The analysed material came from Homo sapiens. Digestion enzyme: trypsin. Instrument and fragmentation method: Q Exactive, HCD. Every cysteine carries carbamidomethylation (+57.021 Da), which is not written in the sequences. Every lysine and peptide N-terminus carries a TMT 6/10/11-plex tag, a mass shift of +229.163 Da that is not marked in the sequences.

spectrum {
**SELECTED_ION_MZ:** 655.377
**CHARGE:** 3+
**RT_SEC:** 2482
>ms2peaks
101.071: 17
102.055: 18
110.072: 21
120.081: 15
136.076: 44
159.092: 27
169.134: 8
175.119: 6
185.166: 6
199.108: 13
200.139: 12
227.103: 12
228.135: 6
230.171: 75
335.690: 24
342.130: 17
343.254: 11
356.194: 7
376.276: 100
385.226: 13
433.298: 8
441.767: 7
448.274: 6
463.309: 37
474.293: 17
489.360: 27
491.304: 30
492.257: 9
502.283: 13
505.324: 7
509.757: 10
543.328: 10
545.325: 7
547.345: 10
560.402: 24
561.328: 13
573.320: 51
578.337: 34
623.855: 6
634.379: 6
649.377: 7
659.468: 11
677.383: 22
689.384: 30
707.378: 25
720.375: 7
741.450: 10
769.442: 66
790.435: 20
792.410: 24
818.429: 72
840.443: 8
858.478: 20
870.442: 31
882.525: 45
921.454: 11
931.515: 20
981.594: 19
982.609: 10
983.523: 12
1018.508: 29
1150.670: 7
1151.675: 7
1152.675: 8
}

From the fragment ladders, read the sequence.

Precursor m/z 655.377 at 3+ works out to 1963.109 Da neutral mass.

With water plus a proton (19.018) as the starting point, the y ladder from the C-terminus reads:
y1 376.276: +357.258 = K(+229.16)
y2 463.309: +87.033 = S
y3 578.337: +115.028 = D
y4 707.378: +129.041 = E
y5 870.442: +163.064 = Y
y6 983.523: +113.081 = L/I
End of the y ladder to MH+: 980.59 = a stretch of undetermined residues

b series from the N-terminal end, starting value H+ (1.007):
b? 502.283: +501.276 = a stretch of undetermined residues
b? 573.320: +71.037 = A
b? 769.442: +196.122 = possibly P + V (order not shown)
b? 882.525: +113.083 = L/I
b? 981.594: +99.069 = V

Combined: <gap 501.276>A<gap 196.122>LVLYEDSK. These steps give only the mass of each gap. L stands for leucine or isoleucine, which have the same mass.

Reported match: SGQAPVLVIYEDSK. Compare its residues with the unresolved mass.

501.276: [TMT6plex]-SGQ, 501.275 by calculation
196.122: PV, 196.121 by calculation
Its calculated mass is 1963.103 Da, and the precursor gives 1963.109.

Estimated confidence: 0.99
Interpreted peaks: {"376.276": "y1", "463.309": "y2", "578.337": "y3", "707.378": "y4", "870.442": "y5", "983.523": "y6", "502.283": "b3", "573.320": "b4", "769.442": "b6", "882.525": "b7", "981.594": "b8", "474.293": "a3", "545.325": "a4", "741.450": "a6", "649.377": "prec-H2O³⁺", "101.071": "Imm-Q", "102.055": "Imm-E", "136.076": "Imm-Y", "230.171": "intact tag"}